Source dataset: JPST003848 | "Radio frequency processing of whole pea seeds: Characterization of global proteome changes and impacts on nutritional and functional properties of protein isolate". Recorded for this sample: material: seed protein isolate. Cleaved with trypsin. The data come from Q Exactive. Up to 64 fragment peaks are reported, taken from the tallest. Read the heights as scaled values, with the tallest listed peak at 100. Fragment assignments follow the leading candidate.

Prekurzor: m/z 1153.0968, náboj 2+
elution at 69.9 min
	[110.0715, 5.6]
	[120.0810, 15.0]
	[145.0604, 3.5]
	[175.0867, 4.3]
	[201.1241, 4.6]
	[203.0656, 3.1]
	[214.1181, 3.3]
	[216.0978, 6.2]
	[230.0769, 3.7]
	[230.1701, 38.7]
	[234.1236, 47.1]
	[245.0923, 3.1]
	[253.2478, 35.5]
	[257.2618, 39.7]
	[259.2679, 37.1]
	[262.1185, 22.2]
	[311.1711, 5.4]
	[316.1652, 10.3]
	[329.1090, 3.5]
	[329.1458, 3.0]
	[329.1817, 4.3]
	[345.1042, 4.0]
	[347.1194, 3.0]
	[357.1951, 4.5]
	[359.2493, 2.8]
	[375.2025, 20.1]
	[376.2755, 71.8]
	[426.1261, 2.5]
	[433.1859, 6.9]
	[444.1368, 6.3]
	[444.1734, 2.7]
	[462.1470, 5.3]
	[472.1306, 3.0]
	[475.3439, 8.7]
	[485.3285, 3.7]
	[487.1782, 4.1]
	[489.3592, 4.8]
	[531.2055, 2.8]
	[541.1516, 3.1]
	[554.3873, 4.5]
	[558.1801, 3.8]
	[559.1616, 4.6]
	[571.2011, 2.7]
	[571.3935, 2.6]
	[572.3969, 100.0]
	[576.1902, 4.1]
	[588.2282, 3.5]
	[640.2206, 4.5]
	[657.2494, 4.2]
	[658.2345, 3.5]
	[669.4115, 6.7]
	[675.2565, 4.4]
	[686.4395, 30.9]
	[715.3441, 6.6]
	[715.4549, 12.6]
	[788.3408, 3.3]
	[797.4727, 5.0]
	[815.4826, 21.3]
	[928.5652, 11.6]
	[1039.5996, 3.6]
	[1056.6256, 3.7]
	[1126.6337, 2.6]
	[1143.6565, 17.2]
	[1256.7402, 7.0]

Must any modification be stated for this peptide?
Yes, report a TMT 6/10/11-plex tag on K19.

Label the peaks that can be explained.
120.0810,immonium F
145.0604,SG internal
201.1241,LS internal
203.0656,SD internal
214.1181,NV internal
216.0978,SQ internal
230.0769,DN internal
230.1701,tag ion
234.1236,a2
245.0923,b2-NH3
262.1185,b2
311.1711,NPV internal
329.1458,DNV internal
329.1817,ISQ internal
345.1042,DDN internal
347.1194,SGSD internal
357.1951,b3-H2O
359.2493,y1-NH3
375.2025,b3
376.2755,y1
444.1734,DDNV internal
475.3439,y2
554.3873,y3-H2O
572.3969,y3
669.4115,y4-NH3
686.4395,y4
797.4727,y5-H2O
815.4826,y5
928.5652,y6
1039.5996,y7-NH3
1056.6256,y7
1126.6337,y8-NH3
1143.6565,y8
1256.7402,y9

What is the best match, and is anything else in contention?
NFLSGSDDNVISQIENPVK[TMT6plex]
Posterior probability: 99%

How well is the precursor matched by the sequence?
Calc. m/z 1153.0973, error -0.4 ppm.

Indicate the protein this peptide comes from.
Convicilin (CVCA, P13915, Pisum sativum), residues 503 to 521; it is shared, with other genes numbering 2.

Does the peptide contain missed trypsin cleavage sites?
No, none.